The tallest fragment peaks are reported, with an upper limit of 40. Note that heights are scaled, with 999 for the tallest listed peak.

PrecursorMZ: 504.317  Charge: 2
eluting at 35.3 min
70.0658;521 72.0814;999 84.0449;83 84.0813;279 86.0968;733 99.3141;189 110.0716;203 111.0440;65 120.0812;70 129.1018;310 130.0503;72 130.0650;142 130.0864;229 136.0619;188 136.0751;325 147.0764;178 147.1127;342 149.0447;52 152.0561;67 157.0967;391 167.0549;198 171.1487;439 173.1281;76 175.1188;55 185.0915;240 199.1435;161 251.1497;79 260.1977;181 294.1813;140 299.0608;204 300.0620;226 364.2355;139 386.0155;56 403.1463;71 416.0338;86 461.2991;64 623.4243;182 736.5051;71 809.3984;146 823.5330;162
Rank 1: SPSILHILK - 0.99
Modifications: none
Elemental formula: C47H82N12O12
Calculated mass: 1006.6175 Da
Matched intensity: 47%
Bond coverage: 5 of 8
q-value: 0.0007
Source protein: Antiviral helicase SKI2 (SKI2, P35207)
Location: 892-900
Neutral mass: 1006.619 Da
What each peak is: 86.0968 -> immonium L/I, 70.0658 -> immonium P, 157.0967 -> a2, 147.1127 -> y1, 129.1018 -> y1-H2O, 84.0813 -> immonium K-NH3, 185.0915 -> b2, 130.0864 -> y1-NH3, 110.0716 -> immonium H, 623.4243 -> y5, 260.1977 -> y2, 823.5330 -> y7, 364.2355 -> int(ILH), 736.5051 -> y6

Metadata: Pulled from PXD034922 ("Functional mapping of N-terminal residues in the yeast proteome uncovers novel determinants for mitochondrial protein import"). The sample is from Saccharomyces cerevisiae. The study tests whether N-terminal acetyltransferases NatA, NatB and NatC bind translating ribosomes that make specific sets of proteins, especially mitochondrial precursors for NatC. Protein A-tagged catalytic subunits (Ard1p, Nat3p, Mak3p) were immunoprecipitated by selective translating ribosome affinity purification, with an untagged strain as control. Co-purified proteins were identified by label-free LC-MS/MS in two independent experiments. Experimental condition: strain: BY4741; material: cells; genotype: ARD1-protein A tagged; treatment: bait Ard1p (NatA); extract: IgG affinity purification of translating ribosomes (sel-TRAP). Proteins were digested with trypsin. MS instrument: Q Exactive | fragmentation: HCD.